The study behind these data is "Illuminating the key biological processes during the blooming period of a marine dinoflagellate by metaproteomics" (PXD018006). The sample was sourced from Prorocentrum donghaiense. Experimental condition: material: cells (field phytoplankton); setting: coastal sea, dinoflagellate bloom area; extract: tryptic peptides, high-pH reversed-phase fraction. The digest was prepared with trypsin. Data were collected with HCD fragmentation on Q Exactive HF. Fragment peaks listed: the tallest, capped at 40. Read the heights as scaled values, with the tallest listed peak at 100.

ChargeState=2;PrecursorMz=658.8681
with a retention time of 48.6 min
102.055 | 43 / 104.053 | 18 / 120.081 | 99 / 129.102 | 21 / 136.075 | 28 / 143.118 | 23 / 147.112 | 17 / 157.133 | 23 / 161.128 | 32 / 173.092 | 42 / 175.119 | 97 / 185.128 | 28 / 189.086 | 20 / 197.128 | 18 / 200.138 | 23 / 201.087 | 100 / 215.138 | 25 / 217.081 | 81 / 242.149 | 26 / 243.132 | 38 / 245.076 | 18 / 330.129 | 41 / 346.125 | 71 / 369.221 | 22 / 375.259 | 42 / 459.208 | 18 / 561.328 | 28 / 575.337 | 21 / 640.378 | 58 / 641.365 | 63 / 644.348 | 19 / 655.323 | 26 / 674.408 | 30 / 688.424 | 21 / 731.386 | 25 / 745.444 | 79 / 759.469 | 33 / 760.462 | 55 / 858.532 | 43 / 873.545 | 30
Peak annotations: {"Imm-E": 102.055, "y1-H2O": 129.102, "y1": 147.112, "a2": 189.086, "b2": 217.081, "b3": 346.125, "b4": 459.208, "y5": 561.328, "y6": 674.408, "y7": 745.444, "y8": 858.532}
First choice: SEELLALAETIK - 0.80; alternatively TDELLALAETIK - 0.05
Measured neutral mass: 1315.722 Da